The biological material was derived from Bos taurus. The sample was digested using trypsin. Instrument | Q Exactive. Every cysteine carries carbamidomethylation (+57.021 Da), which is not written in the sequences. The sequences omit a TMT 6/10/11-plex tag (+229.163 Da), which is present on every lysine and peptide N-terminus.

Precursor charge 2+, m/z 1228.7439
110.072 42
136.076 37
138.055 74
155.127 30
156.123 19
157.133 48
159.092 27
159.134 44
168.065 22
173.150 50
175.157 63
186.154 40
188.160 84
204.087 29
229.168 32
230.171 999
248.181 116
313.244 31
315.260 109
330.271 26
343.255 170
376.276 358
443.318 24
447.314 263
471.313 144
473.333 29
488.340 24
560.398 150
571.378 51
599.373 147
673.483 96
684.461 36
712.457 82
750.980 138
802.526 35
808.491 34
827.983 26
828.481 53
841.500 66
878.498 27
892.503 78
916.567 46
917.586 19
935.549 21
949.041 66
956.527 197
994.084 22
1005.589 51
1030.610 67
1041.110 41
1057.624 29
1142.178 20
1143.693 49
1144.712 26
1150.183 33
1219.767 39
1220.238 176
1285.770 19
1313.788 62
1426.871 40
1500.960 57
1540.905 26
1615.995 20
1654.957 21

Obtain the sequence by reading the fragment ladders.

A precursor at m/z 1228.7439 with charge 2+ means a neutral mass of 2455.473 Da.

y ladder, starting at 19.018 for water plus a proton, read from the C-terminus:
y1 376.276: +357.258 = K(+229.16)
y2 447.314: +71.038 = A
y3 560.398: +113.084 = L/I
y4 673.483: +113.085 = L/I
y5 802.526: +129.043 = E
y6 916.567: +114.041 = N
y7 1030.610: +114.043 = N
y8 1143.693: +113.083 = L/I
y9 1500.960: +357.267 = K(+229.16)
y10 1615.995: +115.035 = D
Subtracting the last y ion from MH+: 840.49 = an unresolved gap

Stepping through the b ions from the N-terminus, beginning from a proton (1.007):
b1 343.255: +342.248 = L/I with the terminal +229.16
b2 471.313: +128.058 = Q
b3 599.373: +128.060 = Q
b4 712.457: +113.084 = L/I
b5 841.500: +129.043 = E
b6 956.527: +115.027 = D
b7 1313.788: +357.261 = K(+229.16)
b8 1426.871: +113.083 = L/I
b9 1540.905: +114.034 = N
b10 1654.957: +114.052 = N

LQQLEDKLNNELLAK is the matched peptide, and its calculated mass is 2455.462 Da. The steps do not tell L from I, so the letters chosen there are not shown by the ladders.

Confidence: 0.99
Peaks accounted for: 376.276 y1; 447.314 y2; 560.398 y3; 673.483 y4; 802.526 y5; 916.567 y6; 1030.610 y7; 1143.693 y8; 1500.960 y9; 750.980 y9++; 1615.995 y10; 808.491 y10++; 1057.624 y14++; 343.255 b1; 471.313 b2; 599.373 b3; 712.457 b4; 841.500 b5; 956.527 b6; 1313.788 b7; 1426.871 b8; 1540.905 b9; 1654.957 b10; 827.983 b10++; 892.503 b11++; 949.041 b12++; 1005.589 b13++; 1041.110 b14++; 315.260 a1; 443.318 a2; 571.378 a3; 684.461 a4; 1220.238 parent-NH3++; 230.171 tag ion